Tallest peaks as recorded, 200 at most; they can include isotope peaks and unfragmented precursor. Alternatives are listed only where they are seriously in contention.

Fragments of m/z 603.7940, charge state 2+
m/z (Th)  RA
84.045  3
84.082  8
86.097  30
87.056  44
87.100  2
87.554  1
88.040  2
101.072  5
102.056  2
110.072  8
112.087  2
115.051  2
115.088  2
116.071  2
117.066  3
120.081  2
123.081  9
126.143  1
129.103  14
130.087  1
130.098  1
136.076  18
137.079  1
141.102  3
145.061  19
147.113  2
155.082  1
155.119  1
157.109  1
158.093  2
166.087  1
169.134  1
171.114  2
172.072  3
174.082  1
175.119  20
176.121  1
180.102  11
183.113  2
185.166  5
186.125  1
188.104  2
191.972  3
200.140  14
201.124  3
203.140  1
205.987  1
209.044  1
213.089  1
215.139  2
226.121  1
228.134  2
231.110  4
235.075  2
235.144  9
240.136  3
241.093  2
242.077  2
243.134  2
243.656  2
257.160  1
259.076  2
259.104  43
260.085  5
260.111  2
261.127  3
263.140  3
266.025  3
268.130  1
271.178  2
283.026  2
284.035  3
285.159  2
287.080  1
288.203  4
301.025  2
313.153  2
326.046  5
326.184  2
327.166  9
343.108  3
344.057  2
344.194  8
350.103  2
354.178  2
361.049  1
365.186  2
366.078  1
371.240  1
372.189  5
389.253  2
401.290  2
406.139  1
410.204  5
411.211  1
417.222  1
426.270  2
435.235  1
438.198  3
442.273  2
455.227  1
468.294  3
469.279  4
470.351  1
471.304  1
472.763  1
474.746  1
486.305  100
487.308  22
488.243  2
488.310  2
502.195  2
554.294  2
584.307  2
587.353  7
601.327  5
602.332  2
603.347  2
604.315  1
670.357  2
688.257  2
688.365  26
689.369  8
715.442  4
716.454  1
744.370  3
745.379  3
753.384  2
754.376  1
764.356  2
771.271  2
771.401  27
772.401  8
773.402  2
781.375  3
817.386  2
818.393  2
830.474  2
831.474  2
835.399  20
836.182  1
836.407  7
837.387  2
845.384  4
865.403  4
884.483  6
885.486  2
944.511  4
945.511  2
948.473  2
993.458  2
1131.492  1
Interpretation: SGNIM[Oxidation]SDPTLR
Match confidence: 99%
PTMs: oxidation on M5; Chemical formula: C48H83N15O19S; Intensity explained: 64%; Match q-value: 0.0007; Protein's organism: Nitrospira moscoviensis; Peptide ends: one end was not made by the enzyme; Order not fixed by the main ion series: S1-G2
Fragment ions: 86.097: immonium L/I, 87.056: immonium N, 87.100: immonium L/I isotope, 88.040: immonium D, 112.087: immonium R-17, 117.066: a2, 145.061: b2, 157.109: y1-18, 158.093: y1-17, 172.072: internal GN, 175.119: y1, 176.121: y1 isotope, 200.140: internal NI-28, 213.089: internal DP, 215.139: internal TL, 228.134: internal NI, 231.110: a3, 235.075: internal M[Oxidation]S, 241.093: b3-18, 242.077: b3-17, 259.104: b3, 261.127: internal IM[Oxidation], 271.178: y2-17, 285.159: internal GNI, 288.203: y2, 344.194: a4, 350.103: internal M[Oxidation]SD, 354.178: b4-18, 371.240: y3-18, 372.189: b4, 389.253: y3, 455.227: b5-64, 468.294: y4-18, 469.279: y4-17, 474.746: y8^2, 486.305: y4, 487.308: y4 isotope, 488.310: y4 2nd isotope, 502.195: b5-17, 584.307: y5-17, 601.327: y5, 602.332: y5 isotope, 670.357: y6-18, 688.365: y6, 689.369: y6 isotope, 771.401: y7-64, 772.401: y7-64 isotope, 773.402: y7-64 2nd isotope, 817.386: y7-18, 818.393: y7-18 isotope, 835.399: y7, 836.407: y7 isotope, 884.483: y8-64, 885.486: y8-64 isotope

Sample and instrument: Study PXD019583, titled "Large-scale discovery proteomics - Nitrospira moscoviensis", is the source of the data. The sample was sourced from Nitrospira moscoviensis. Digest: trypsin. MS used: Q Exactive.